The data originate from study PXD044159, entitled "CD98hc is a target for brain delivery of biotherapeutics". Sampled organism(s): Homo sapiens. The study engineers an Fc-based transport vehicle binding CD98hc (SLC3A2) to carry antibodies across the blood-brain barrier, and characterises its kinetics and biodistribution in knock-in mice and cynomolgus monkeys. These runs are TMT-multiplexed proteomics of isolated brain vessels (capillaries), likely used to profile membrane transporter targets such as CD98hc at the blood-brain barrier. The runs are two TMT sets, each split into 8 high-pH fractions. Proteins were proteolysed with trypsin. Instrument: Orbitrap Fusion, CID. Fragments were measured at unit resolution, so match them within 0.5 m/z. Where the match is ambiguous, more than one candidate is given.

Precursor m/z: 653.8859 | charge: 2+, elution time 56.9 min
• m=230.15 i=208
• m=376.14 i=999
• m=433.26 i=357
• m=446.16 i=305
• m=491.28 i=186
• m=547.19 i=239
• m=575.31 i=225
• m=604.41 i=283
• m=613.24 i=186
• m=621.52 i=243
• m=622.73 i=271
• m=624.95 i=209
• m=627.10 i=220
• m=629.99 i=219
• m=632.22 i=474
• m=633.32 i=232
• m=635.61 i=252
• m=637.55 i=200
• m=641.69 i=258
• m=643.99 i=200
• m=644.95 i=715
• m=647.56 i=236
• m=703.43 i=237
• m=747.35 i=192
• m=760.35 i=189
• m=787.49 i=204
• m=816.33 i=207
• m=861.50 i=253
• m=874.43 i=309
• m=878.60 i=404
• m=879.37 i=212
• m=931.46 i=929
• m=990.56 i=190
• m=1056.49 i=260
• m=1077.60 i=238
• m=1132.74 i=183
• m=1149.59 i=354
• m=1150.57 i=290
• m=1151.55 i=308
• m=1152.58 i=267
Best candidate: (+229.16)-SETGVLDK(+229.16), near certain
Molecular formula: C51[13C]8H101N11[15N]2O19 | Calculated monoisotopic mass: 1305.7546 Da | Mass error: +2.0 ppm | Intensity explained: 40% | Species: Homo sapiens | Neutral mass: 1305.757 Da | Stretches of unproven order: G4-V5
Fragment annotation:
• m=230.15 i=208 (n/a)
• m=376.14 i=999 (y(1))
• m=433.26 i=357 (n/a)
• m=446.16 i=305 (b(2))
• m=491.28 i=186 (y(2))
• m=547.19 i=239 (b(3))
• m=575.31 i=225 (n/a)
• m=604.41 i=283 (y(3))
• m=613.24 i=186 (n/a)
• m=621.52 i=243 (n/a)
• m=622.73 i=271 (n/a)
• m=624.95 i=209 (n/a)
• m=627.10 i=220 (n/a)
• m=629.99 i=219 (n/a)
• m=632.22 i=474 (n/a)
• m=633.32 i=232 (n/a)
• m=635.61 i=252 (n/a)
• m=637.55 i=200 (n/a)
• m=641.69 i=258 (n/a)
• m=643.99 i=200 (n/a)
• m=644.95 i=715 (precursor-18^2)
• m=647.56 i=236 (n/a)
• m=703.43 i=237 (y(4) or b(5))
• m=747.35 i=192 (n/a)
• m=760.35 i=189 (y(5))
• m=787.49 i=204 (n/a)
• m=816.33 i=207 (b(6))
• m=861.50 i=253 (y(6))
• m=874.43 i=309 (n/a)
• m=878.60 i=404 (n/a)
• m=879.37 i=212 (n/a)
• m=931.46 i=929 (b(7))
• m=990.56 i=190 (y(7))
• m=1056.49 i=260 (n/a)
• m=1077.60 i=238 (n/a)
• m=1132.74 i=183 (n/a)
• m=1149.59 i=354 (n/a)
• m=1150.57 i=290 (n/a)
• m=1151.55 i=308 (n/a)
• m=1152.58 i=267 (n/a)